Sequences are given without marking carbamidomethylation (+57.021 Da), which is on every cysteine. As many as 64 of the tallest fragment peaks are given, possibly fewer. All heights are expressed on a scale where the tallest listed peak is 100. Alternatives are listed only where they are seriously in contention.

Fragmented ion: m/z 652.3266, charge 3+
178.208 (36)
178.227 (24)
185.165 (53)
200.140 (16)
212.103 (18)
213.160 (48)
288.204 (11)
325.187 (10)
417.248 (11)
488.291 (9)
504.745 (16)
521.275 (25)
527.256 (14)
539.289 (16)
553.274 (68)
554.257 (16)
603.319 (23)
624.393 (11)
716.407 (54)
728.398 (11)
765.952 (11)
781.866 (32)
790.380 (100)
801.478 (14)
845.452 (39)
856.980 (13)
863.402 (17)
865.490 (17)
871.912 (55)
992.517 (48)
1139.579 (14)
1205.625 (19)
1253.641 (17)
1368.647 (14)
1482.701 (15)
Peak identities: 288.204 = y2 +LR; 417.248 = y3 +E; 716.407 = y5 +GK(gg); 845.452 = y6 +E; 992.517 = y7 +F; 1139.579 = y8 +F; 1253.641 = y9 +N; 1368.647 = y10 +D; 1482.701 = y11 +N; 790.380 = y12++ +P; 527.256 = y12+++; 871.912 = y13++ +Y; 213.160 = b2 +VL; 781.866 = y12-NH3++; 863.402 = y13-NH3++; 185.165 = a2; 212.103 = internal PN
Candidates:
- VLYPNDNFFEGK(gg)ELR - 0.99
Mods: a diglycine remnant of ubiquitin on K12 | Formula: C89H131N23O27 | Theoretical neutral mass: 1953.9585 Da | Cleavages seen: 11 of 14 | Observed mass: 1953.958 Da | Order not shown by the fragments: V1-L2, G11-K12, L14-R15

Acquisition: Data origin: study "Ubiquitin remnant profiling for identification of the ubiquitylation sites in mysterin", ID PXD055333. The sample originates from Homo sapiens. Recorded for this sample: strain: HEK293T; material: cells; genotype: mysterin wild type overexpression; extract: K-ε-GG ubiquitin remnant peptide enrichment. Proteins were proteolysed with trypsin. The spectra come from Orbitrap Fusion Lumos, and fragmentation was by HCD.